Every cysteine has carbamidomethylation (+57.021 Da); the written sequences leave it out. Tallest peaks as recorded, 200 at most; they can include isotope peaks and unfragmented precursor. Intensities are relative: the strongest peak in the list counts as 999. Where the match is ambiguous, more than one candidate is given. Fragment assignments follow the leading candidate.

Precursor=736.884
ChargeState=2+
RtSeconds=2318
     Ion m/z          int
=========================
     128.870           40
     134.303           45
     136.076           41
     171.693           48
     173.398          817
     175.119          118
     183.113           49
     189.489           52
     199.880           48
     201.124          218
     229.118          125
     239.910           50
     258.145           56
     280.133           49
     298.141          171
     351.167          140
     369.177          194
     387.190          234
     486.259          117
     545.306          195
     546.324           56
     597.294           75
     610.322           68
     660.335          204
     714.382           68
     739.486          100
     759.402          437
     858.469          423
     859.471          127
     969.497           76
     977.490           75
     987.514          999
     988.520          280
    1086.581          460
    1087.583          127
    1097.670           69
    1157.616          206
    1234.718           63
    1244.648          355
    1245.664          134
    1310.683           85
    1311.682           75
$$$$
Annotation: y(1) (175.119) | y(5) (545.306) | y(6) (660.335) | y(7) (759.402) | y(8) (858.469) | y(9) (987.514) | y(10) (1086.581) | y(11) (1157.616) | y(12) (1244.648) | b(2) (229.118) | b(4) (387.190) | b(5) (486.259) | y(9)-H2O (969.497) | b(3)-H2O (298.141) | b(4)-H2O (369.177) | b(6)-H2O (597.294) | a(2) (201.124) | int VSA (258.145) | y(8) M+1 (859.471) | y(9) M+1 (988.520) | y(10) M+1 (1087.583)
Best match: EVSAVEVVDAAIDR, very high
Modified residues: none
Calculated mass: 1471.7518 Da
Cleavages seen: 9 of 13
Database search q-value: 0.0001
From protein: 6-aminohexanoate-cyclic-dimer hydrolase (nylA1, A0A0D8FVF4)

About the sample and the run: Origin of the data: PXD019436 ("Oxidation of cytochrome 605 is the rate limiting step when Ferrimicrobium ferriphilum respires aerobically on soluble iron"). The biological source of the sample is Ferrimicrobium acidiphilum DSM 19497. Experimental condition: run type: fraction series; strain: DSM 19497; material: cells; fraction: basic reverse phase fraction 05. Proteins were proteolysed with trypsin. The instrument in this experiment was Orbitrap Fusion; ions were fragmented by HCD.